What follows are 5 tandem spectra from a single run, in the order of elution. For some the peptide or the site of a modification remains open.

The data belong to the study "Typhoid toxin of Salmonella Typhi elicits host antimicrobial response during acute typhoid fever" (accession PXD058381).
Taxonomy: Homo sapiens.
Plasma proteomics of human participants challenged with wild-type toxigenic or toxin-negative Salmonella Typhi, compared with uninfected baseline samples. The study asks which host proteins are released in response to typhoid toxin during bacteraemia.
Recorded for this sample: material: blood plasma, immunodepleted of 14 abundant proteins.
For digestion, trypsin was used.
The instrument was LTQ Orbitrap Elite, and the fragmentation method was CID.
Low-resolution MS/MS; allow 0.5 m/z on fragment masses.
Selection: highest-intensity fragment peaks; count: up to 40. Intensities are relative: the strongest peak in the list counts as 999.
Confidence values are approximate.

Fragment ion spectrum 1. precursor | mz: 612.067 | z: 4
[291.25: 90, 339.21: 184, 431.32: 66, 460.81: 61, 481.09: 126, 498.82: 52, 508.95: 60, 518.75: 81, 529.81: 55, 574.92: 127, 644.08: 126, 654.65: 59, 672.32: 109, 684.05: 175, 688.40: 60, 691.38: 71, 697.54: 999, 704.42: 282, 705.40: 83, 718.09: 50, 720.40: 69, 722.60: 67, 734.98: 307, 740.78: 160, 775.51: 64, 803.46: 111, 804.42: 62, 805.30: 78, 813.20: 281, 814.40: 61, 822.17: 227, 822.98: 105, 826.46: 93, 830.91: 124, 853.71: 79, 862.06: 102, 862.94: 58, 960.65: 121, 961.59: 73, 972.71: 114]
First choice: [Formyl]-SKLPGIVAEGRDDLYVSDAFHK, 25%; or S[Formyl]KLPGIVAEGRDDLYVSDAFHK, 5%
Peak labels, assuming the first: 339.21 b3-H2O | 431.32 y3 | 684.05 b13++ | 704.42 y6 | 734.98 y20+++ | 740.78 b14++ | 803.46 y7 | 804.42 y7 M+1 | 813.20 b15-H2O++ | 822.17 b15++ | 826.46 y14++ | 862.06 y15++ | 972.71 b18++

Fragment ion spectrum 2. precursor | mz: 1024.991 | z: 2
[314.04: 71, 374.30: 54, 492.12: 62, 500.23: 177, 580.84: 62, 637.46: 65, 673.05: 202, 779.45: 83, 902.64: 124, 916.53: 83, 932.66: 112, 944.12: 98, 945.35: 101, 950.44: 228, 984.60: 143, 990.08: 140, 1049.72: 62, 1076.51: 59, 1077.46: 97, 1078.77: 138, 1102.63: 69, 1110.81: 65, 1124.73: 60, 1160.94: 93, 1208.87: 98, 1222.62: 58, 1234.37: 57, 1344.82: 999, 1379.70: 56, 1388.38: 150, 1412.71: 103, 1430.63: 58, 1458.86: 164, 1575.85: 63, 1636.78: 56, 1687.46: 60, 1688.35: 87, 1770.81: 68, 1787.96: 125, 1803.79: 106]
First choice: [Formyl]-DTSC[Carbamidomethyl]VNPPTVQNAYIVSR, 80%
Peak labels: 314.04 b3-H2O | 492.12 b4 | 637.46 y5 | 673.05 y12++ | 779.45 y14++ | 932.66 y8-H2O | 950.44 y8 | 1049.72 y9 | 1344.82 y12 | 1412.71 b13 | 1458.86 y13 | 1575.85 b14 | 1770.81 b16-NH3 | 1787.96 b16 or y16-NH3

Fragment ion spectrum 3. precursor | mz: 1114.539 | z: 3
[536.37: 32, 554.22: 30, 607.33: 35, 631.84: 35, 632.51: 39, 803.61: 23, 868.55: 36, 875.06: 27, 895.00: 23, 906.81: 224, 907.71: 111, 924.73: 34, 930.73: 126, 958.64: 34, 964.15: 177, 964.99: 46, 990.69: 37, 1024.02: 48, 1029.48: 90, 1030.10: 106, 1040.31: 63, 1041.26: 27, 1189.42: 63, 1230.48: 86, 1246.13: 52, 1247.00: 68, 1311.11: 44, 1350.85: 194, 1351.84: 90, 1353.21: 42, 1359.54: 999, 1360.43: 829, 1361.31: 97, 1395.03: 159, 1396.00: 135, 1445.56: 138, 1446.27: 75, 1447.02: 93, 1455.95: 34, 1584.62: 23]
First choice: C[Pyro-carbamidomethyl]LPVTAPENGKIVSSAMEPDREYHFGQAVR, 35%
Peak labels: 536.37 b5-H2O | 554.22 b5 | 607.33 b6-H2O | 906.81 y24+++ | 964.15 y26+++ | 990.69 y17++ | 1029.48 y28+++ | 1189.42 y21++ | 1246.13 y22++ | 1359.54 y24++ | 1395.03 y25++ | 1445.56 y26++ | 1584.62 b29++

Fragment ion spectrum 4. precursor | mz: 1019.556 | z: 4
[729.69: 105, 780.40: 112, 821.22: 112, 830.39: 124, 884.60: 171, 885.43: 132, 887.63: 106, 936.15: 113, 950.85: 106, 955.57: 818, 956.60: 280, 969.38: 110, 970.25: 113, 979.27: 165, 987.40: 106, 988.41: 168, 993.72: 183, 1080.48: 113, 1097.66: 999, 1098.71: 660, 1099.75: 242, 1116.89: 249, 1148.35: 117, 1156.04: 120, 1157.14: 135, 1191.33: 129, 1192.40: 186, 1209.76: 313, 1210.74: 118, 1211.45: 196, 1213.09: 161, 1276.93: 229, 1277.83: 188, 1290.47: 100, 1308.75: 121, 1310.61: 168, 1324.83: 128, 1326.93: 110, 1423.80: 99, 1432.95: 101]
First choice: VTGWGNLKETWTANVGKGQPSVLQVVNLPIVERPVC[Carbamidomethyl]K as its M+1 isotope, 75%; or VTGWGN[Deamidated]LKETWTANVGKGQPSVLQVVNLPIVERPVC[Carbamidomethyl]K, 5%
Peak labels, assuming the first: 887.63 y7 | 950.85 b18++ | 955.57 b27+++ | 1097.66 y9 | 1098.71 y9 M+1 | 1116.89 y20++ | 1156.04 b22++ | 1213.09 b23++ | 1276.93 b24++ | 1324.83 y11 | 1423.80 y12 | 1432.95 b27++

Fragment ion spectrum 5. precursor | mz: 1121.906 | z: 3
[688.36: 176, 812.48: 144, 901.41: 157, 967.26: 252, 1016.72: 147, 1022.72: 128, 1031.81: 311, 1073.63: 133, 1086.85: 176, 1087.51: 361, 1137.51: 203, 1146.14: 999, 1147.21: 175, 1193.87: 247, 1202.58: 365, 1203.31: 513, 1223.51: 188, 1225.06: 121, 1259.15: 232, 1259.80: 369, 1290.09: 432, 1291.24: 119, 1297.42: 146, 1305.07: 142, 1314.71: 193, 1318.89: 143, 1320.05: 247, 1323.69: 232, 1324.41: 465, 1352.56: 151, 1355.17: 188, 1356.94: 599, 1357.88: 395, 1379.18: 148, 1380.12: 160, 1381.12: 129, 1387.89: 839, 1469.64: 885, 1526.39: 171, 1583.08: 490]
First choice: AQNLYQELLTQEGQASFQGLKDNVFD[Dehydrated]GLVR, 35%
Peak labels: 688.36 y6 | 901.41 y8 | 967.26 y18++ | 1016.72 b18-H2O++ or y9 | 1022.72 y19-H2O++ | 1031.81 y19++ | 1073.63 b9 | 1146.14 y21++ | 1202.58 y22++ | 1259.15 y23++ | 1314.71 y12 | 1323.69 y24++ | 1387.89 y25++ | 1469.64 y26++ | 1583.08 y28++